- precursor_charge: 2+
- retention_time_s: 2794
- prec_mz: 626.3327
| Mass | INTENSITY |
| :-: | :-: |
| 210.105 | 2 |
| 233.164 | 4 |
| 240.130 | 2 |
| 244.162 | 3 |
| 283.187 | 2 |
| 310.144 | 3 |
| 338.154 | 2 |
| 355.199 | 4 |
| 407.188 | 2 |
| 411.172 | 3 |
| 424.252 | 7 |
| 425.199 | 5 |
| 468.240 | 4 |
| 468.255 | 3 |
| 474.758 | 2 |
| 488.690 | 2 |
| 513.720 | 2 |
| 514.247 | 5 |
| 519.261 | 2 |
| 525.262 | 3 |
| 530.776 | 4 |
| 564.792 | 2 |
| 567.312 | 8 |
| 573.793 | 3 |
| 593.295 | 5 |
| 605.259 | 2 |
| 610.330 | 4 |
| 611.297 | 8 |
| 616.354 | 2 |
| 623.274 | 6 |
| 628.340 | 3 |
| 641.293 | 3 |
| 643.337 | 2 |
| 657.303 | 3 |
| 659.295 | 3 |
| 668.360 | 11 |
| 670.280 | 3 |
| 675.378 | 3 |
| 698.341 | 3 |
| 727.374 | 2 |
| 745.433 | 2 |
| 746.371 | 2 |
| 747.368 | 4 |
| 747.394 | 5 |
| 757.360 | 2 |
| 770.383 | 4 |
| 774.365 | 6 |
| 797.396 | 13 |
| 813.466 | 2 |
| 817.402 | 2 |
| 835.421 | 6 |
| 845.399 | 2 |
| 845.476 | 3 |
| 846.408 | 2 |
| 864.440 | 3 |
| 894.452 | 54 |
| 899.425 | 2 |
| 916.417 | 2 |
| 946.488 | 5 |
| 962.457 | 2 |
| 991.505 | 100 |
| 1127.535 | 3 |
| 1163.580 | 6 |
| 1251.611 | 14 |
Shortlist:
1. FLPPETVSYAK | 99%
Mods: none; Formula: C60H90N12O17; Mass error: -3.1 ppm; Intensity explained: 55%; Protein: Apolipoprotein D (apodb, A0A8C9ZD08); Measured neutral mass: 1250.651 Da; Order taken from the database: F1-L2, S8-K11
Peak assignments:
  468.240 y4
  567.312 y5
  668.360 y6
  797.396 y7
  894.452 y8
  991.505 y9
  233.164 a2
  425.199 internal-PPET
  514.247 internal-PETVS
  611.297 internal-PPETVS

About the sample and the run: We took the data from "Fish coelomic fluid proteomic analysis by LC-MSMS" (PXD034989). Peptides were produced with trypsin as the protease. The spectra were recorded on timsTOF Pro.